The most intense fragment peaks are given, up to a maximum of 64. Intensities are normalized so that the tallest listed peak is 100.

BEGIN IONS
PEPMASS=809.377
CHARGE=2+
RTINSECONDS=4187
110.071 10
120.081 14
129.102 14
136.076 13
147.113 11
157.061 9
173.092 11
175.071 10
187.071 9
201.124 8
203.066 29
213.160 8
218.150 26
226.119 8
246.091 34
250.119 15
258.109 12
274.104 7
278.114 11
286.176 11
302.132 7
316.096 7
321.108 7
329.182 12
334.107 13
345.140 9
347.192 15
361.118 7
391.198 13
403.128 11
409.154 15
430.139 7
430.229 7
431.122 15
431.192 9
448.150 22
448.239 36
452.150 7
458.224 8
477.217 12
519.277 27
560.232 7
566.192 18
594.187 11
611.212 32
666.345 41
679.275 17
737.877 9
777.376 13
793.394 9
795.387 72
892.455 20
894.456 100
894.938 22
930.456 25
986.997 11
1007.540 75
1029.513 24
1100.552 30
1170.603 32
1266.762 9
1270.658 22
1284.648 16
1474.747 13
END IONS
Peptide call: SDMNYLVEFATEAK (99%)
Cleavages seen: 12 of 13; Source protein: Homocitrate synthase (nifV, A0A857DKU3); Species: Dehalobacter restrictus; Order not shown by the fragments: S1-D2
Assignments: 147.113: y1, 218.150: y2, 347.192: y3, 448.239: y4, 519.277: y5, 666.345: y6, 795.387: y7, 894.456: y8, 1007.540: y9, 1170.603: y10, 1284.648: y11, 203.066: b2, 334.107: b3, 448.150: b4, 611.212: b5, 129.102: y1-H2O, 201.124: y2-NH3, 329.182: y3-H2O, 430.229: y4-H2O, 777.376: y7-H2O, 316.096: b3-H2O, 430.139: b4-H2O, 431.122: b4-NH3, 594.187: b5-NH3, 175.071: a2, 173.092: internal AT, 213.160: internal LV, 246.091: internal MN, 250.119: internal NY-CO, 278.114: internal NY, 302.132: internal ATE, 361.118: internal DMN, 391.198: internal NYL, 409.154: internal MNY, 120.081: immonium F, 136.076: immonium Y

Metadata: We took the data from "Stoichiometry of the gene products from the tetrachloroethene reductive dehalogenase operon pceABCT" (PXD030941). Derived from Dehalobacter restrictus. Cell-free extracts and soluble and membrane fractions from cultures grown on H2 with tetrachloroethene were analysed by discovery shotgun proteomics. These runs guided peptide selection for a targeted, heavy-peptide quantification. The digestion used trypsin. Fragmentation: HCD; instrument: Orbitrap Exploris 480.